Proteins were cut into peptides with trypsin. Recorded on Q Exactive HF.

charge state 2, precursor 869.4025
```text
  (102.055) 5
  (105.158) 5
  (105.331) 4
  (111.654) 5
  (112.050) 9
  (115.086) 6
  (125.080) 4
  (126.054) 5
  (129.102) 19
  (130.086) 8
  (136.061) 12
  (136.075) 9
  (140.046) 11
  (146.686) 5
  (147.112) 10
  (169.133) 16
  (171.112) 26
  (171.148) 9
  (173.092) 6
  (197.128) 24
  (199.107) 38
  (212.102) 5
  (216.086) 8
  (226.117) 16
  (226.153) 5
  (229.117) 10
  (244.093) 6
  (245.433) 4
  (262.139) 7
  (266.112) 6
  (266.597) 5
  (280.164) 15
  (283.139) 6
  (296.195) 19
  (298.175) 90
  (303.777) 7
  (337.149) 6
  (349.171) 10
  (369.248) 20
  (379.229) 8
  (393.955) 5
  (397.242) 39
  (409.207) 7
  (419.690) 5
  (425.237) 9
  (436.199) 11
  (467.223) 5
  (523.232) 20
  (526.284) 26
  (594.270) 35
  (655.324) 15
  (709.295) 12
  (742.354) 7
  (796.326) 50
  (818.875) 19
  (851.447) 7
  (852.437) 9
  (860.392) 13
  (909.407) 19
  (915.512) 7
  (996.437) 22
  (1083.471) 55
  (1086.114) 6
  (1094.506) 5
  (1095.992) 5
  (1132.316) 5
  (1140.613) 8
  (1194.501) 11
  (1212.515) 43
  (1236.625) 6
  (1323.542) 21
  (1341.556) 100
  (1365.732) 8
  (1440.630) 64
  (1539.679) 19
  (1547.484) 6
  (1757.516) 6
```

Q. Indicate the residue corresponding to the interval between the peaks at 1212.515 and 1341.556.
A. For a gap of 129.041, the match is glutamate (E), with residue mass 129.043.

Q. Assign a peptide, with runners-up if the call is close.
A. TPVVEESSISDASSSDK
Posterior probability: 0.99

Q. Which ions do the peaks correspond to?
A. imm E at 102.06 | y1-H2O at 129.10 | y1-NH3 at 130.09 | y1 at 147.11 | int PV-CO at 169.13 | a2 at 171.11 | int PV at 197.13 | b2 at 199.11 | int VE at 229.12 | y2 at 262.14 | b3-H2O at 280.16 | int PVV at 296.20 | b3 at 298.18 | y3 at 349.17 | a4 at 369.25 | b4-H2O at 379.23 | b4 at 397.24 | int PVVE at 425.24 | y4 at 436.20 | y5 at 523.23 | b5 at 526.28 | y6 at 594.27 | b6 at 655.32 | y7 at 709.30 | b7 at 742.35 | y8 at 796.33 | y16^2 at 818.88 | precursor-H2O^2 at 860.39 | y9 at 909.41 | y10 at 996.44 | y11 at 1083.47 | y12-H2O at 1194.50 | y12 at 1212.52 | y13-H2O at 1323.54 | y13 at 1341.56 | y14 at 1440.63 | y15 at 1539.68